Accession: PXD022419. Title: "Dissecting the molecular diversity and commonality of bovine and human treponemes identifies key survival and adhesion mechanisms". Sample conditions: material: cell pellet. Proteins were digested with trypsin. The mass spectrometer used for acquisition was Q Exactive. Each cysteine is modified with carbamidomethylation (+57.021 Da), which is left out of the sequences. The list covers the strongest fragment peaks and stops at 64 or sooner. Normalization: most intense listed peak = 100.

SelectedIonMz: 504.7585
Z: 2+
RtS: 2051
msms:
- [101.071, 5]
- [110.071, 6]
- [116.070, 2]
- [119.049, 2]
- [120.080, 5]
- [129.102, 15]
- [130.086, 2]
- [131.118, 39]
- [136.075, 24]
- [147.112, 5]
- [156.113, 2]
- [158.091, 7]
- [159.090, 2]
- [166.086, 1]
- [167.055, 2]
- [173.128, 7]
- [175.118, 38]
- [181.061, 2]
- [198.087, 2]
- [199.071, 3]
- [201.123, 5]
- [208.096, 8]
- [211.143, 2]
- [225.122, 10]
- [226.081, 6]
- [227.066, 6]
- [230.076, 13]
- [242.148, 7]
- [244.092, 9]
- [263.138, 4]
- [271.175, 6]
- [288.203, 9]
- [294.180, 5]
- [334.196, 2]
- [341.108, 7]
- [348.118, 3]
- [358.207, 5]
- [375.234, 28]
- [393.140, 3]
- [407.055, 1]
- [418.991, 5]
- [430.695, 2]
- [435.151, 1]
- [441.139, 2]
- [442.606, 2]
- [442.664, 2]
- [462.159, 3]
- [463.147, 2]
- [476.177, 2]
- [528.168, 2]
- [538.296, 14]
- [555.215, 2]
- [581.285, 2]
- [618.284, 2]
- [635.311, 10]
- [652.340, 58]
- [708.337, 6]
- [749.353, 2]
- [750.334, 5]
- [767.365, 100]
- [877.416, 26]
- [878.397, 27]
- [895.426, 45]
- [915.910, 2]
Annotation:
- 175.118: y1 +R
- 288.203: y2 +I
- 375.234: y3 +S
- 538.296: y4 +Y
- 652.340: y5 +N
- 767.365: y6 +D
- 895.426: y7 +Q
- 242.148: b2 +IQ
- 158.091: y1-NH3
- 271.175: y2-NH3
- 358.207: y3-NH3
- 635.311: y5-NH3
- 749.353: y6-H2O
- 750.334: y6-NH3
- 877.416: y7-H2O
- 878.397: y7-NH3
- 225.122: b2-NH3
- 173.128: SI-CO internal
- 201.123: SI internal
- 230.076: DN internal
- 244.092: QD internal
- 393.140: DNY internal
- 101.071: imm Q
- 136.075: imm Y
Matches:
* IQDNYSIR, 0.99
Backbone bonds with an ion: 7 of 7
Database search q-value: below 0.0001
Stretches of unproven order: none